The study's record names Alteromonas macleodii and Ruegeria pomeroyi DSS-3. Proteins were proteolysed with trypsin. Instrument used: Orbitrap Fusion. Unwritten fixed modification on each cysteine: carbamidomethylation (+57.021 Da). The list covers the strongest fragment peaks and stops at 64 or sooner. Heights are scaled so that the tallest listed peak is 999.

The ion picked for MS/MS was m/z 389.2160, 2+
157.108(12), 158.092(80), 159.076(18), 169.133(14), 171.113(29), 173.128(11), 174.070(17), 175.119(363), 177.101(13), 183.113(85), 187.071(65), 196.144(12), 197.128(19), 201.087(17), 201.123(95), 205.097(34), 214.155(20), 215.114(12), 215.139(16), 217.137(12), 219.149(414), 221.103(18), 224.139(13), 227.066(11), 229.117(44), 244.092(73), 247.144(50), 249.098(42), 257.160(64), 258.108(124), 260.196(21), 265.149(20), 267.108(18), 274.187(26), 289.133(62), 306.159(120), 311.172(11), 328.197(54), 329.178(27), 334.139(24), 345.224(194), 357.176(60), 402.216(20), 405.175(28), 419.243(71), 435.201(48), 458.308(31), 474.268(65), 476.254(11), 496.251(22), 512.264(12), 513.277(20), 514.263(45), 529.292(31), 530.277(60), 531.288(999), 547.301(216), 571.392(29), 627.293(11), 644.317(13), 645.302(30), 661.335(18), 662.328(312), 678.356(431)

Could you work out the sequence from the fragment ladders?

Given a precursor m/z of 389.2160 and a charge of 2+, the neutral mass equals 776.417 Da.

The y series is read from the C-terminus and starts from water plus a proton (19.018):
y1 175.119: +156.101 = R
y2 274.187: +99.068 = V
y3 345.224: +71.037 = A
y4 474.268: +129.044 = E
y5 531.288: +57.020 = G
y6 678.356: +147.068 = F
Last y -> MH+ (whole peptide): 99.07 = V

The peptide comes out as VFGEAVR, calculated mass 776.418 Da.

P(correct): 98%
Ion assignments: 175.119 is y1+; 274.187 is y2+; 345.224 is y3+; 474.268 is y4+; 531.288 is y5+; 678.356 is y6+; 247.144 is b2+; 157.108 is y1-H2O+; 158.092 is y1-NH3+; 257.160 is y2-NH3+; 328.197 is y3-NH3+; 513.277 is y5-H2O+; 514.263 is y5-NH3+; 661.335 is y6-NH3+; 219.149 is a2+; 159.076 is internal GE-CO; 171.113 is internal AV; 177.101 is internal FG-CO; 187.071 is internal GE; 201.087 is internal EA; 205.097 is internal FG; 258.108 is internal GEA; 334.139 is internal FGE; 357.176 is internal GEAV; 405.175 is internal FGEA